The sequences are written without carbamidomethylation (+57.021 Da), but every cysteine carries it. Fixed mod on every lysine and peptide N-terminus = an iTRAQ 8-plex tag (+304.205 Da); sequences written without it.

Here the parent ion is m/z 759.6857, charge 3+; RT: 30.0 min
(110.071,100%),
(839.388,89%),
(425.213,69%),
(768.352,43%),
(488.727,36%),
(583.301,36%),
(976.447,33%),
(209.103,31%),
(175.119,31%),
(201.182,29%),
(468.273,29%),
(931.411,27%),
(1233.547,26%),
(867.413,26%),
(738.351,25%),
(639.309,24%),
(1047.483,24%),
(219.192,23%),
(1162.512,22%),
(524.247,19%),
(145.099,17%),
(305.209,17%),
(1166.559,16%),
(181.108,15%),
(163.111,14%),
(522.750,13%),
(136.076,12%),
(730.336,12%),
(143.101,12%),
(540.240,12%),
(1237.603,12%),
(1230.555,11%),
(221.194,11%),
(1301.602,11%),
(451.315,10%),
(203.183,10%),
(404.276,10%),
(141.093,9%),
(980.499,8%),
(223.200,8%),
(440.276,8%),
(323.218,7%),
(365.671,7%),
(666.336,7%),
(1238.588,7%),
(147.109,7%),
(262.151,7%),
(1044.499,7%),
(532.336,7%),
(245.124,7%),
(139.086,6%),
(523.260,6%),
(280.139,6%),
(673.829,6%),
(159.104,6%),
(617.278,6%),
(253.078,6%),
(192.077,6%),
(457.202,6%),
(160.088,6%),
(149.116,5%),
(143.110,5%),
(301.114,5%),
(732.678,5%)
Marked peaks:
110.07	imm H
839.39	y7+
425.21	y3+
768.35	y6+
488.73	y8++
583.30	b2+
976.45	y8+
209.10	internal AH
175.12	y1+
468.27	b1+
931.41	b5+
1233.55	y11+
867.41	b5-CH4SO+
738.35	p-CH4SO+++
639.31	y5+
1047.48	y9+
1162.51	y10+
524.25	y9++
1166.56	b8-CH4SO+
181.11	internal AH-CO
136.08	imm Y
730.34	b3+
540.24	y4+
1237.60	b9-CH4SO+
1230.56	b8+
1301.60	b9+
980.50	b6-CH4SO+
440.28	a1+
666.34	b3-CH4SO+
262.15	y2+
1044.50	b6+
245.12	y2-NH3+
280.14	internal AHA
617.28	y11++
Candidates, best first:
* YDM[Oxidation]SNIADAHAEVDYSR 99%
Elemental formula: C89[13C]7H145N26[15N]O35S
Bond coverage: 15 of 16
Protein's organism: Penaeus vannamei
Precursor neutral mass: 2276.035 Da

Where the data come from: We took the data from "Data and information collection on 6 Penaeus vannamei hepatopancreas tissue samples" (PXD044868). Taxonomy: Penaeus vannamei. The sample: material: hepatopancreas; treatment: white spot syndrome virus infection; time: 12 h post infection. The protease used was trypsin. Measured on Q Exactive HF.